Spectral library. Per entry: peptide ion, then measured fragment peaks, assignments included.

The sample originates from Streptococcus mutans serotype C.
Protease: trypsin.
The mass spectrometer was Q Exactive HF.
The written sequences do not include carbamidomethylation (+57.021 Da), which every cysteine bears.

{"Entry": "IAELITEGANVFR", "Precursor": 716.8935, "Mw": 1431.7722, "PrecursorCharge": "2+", "peaks": [[893.446, 1.00, "y8"], [314.170, 0.65, "b3"], [1006.530, 0.52, "y9"], [185.128, 0.44, "b2"], [663.356, 0.43, "y6"], [792.399, 0.26, "y7"], [427.255, 0.21, "b4"], [157.133, 0.20, "a2"], [1119.616, 0.19, "y10"], [201.087, 0.12, "internal AE"], [243.133, 0.11, "internal EL"], [1248.659, 0.10, "y11"], [175.119, 0.10, "y1"], [399.260, 0.10, "a4"], [215.139, 0.08, "internal IT"], [1319.699, 0.06, "y12"], [199.180, 0.06, "internal LI-CO"], [120.081, 0.05, "Imm-F"], [606.334, 0.05, "y5"], [322.186, 0.05, "y2"], [227.175, 0.05, "internal LI"], [138.055, 0.05], [535.295, 0.04, "y4"], [382.232, 0.04], [286.176, 0.04, "a3"], [356.217, 0.04, "internal ELI"], [102.055, 0.04, "Imm-E"], [173.128, 0.04], [849.413, 0.04], [397.207, 0.04], [421.255, 0.03, "y3"], [129.102, 0.03], [197.128, 0.03, "internal IT-H2O"], [876.419, 0.03, "y8-NH3"], [305.161, 0.03, "y2-NH3"], [136.076, 0.03], [1213.575, 0.03], [988.523, 0.03, "y9-H2O"], [1230.643, 0.03, "y11-H2O"], [110.072, 0.03], [510.294, 0.02], [526.252, 0.02], [495.319, 0.02], [217.303, 0.02], [774.387, 0.02, "y7-H2O"], [875.433, 0.02, "y8-H2O"], [173.092, 0.02, "internal AE-CO"], [303.655, 0.02], [310.212, 0.02], [540.341, 0.02, "b5"], [951.487, 0.02], [518.272, 0.02, "y4-NH3"], [1214.596, 0.02], [1066.513, 0.02], [201.123, 0.02], [342.176, 0.02, "internal GANV"], [326.172, 0.02], [147.113, 0.02], [512.343, 0.02, "a5"], [646.330, 0.02, "y6-NH3"], [225.122, 0.02, "internal EL-H2O"], [298.212, 0.02], [253.192, 0.02], [217.277, 0.01]]}
P(correct): 99%